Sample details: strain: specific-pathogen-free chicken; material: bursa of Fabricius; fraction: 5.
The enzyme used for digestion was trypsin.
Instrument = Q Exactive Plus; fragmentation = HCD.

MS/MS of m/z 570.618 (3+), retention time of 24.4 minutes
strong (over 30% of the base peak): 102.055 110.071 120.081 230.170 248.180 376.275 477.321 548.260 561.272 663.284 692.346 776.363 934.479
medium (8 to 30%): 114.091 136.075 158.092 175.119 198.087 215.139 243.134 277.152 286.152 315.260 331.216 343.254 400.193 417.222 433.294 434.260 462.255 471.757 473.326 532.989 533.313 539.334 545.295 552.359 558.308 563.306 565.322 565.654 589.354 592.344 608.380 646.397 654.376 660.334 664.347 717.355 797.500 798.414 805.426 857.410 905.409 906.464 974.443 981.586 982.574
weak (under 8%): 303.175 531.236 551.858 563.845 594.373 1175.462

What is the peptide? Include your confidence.
[+229.1629]-TMTELEIDMNQR (high)

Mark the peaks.
102.055 = imm E, 158.092 = y1-NH3, 175.119 = y1, 230.170 = tag ion, 286.152 = y2-NH3, 303.175 = y2, 331.216 = b1, 400.193 = y3-NH3, 417.222 = y3, 434.260 = a2, 462.255 = b2, 531.236 = y4-NH3, 545.295 = b3-H2O, 548.260 = y4, 563.306 = b3, 663.284 = y5, 664.347 = a4, 692.346 = b4, 776.363 = y6, 805.426 = b5, 905.409 = y7, 934.479 = b6